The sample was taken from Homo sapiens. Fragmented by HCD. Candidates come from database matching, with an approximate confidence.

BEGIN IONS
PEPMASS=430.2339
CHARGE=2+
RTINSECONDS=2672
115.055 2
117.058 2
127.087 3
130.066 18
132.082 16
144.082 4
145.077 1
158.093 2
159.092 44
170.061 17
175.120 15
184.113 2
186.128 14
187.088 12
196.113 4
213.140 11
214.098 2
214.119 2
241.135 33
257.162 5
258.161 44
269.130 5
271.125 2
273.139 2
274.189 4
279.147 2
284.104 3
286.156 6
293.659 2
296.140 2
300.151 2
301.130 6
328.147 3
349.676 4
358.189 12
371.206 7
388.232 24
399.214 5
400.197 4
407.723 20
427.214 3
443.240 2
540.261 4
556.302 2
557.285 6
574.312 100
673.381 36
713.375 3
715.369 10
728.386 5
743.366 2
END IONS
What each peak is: 158.093 = y1-NH3 | 159.092 = Imm-W | 175.120 = y1 | 214.119 = int NV | 257.162 = y2-NH3 | 258.161 = a2 | 274.189 = y2 | 279.147 = y4-NH3^2+ | 286.156 = b2 | 301.130 = int WN | 371.206 = y3-NH3 | 388.232 = y3 | 400.197 = int VWN | 556.302 = y4-H2O | 557.285 = y4-NH3 | 574.312 = y4 | 673.381 = y5
Call: WVWNVR (0.99)
PTMs: none
Elemental formula: C42H58N12O8
Precursor mass error: +3.7 ppm
Cleavages seen: 5 of 5
From protein: EARP and GARP complex-interacting protein 1 (EIPR1, Q53HC9)
Location: 274-279
Taxon: Homo sapiens
Precursor neutral mass: 858.453 Da